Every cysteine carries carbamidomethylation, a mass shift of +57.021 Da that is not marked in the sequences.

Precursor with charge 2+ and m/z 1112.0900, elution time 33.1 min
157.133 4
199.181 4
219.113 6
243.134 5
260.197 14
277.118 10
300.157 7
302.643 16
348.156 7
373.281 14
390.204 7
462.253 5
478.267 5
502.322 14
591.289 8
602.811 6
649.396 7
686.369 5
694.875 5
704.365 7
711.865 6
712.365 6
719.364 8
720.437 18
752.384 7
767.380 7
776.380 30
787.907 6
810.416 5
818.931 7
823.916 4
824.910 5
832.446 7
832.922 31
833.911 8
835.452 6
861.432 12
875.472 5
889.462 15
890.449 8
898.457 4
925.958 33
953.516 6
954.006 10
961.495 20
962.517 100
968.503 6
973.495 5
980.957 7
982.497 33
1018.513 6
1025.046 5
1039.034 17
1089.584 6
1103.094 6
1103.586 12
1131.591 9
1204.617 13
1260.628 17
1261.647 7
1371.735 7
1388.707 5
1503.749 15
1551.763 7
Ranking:
1. IADPAHREQLEKDAFEILK | 0.99
PTMs: none
Formula: C99H159N27O31
Calculated monoisotopic mass: 2222.1695 Da
Precursor mass error: -1.8 ppm
Matched intensity: 61%
Bonds covered: 12 of 18
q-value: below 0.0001
Precursor neutral mass: 2222.165 Da
Residues whose order the peaks leave open: I1-D3, P4-E8
Explained peaks:
| m/z | ion |
|---|---|
| 260.197 | y2 |
| 373.281 | y3 |
| 502.322 | y4 |
| 649.396 | y5 |
| 720.437 | y6 |
| 835.452 | y7 |
| 962.517 | y16²⁺ |
| 300.157 | b3 |
| 890.449 | b8 |
| 1018.513 | b9 |
| 1131.591 | b10 |
| 1260.628 | b11 |
| 1388.707 | b12 |
| 694.875 | b12²⁺ |
| 1503.749 | b13 |
| 752.384 | b13²⁺ |
| 787.907 | b14²⁺ |
| 861.432 | b15²⁺ |
| 925.958 | b16²⁺ |
| 982.497 | b17²⁺ |
| 1039.034 | b18²⁺ |
| 953.516 | y16-H2O²⁺ |
| 954.006 | y16-NH3²⁺ |
| 973.495 | b17-H2O²⁺ |
| 157.133 | a2 |
| 1103.094 | parent-H2O²⁺ |
| 1103.586 | parent-NH3²⁺ |
| 219.113 | AF internal |
| 243.134 | LE internal |
| 277.118 | FE internal |
| 348.156 | AFE internal |
| 390.204 | FEI internal |
| 719.364 | PAHREQ internal |

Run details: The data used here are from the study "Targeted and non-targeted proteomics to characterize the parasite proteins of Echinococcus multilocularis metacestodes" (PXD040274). Taxonomy: Echinococcus multilocularis. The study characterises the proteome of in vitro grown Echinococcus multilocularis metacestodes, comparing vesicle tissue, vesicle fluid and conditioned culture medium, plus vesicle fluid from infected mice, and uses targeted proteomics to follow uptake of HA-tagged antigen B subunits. Recorded for this sample: material: metacestode vesicle tissue; method: nanoLC C18, Q Exactive, data-dependent label-free. Enzyme used for proteolysis: trypsin. These are HCD spectra.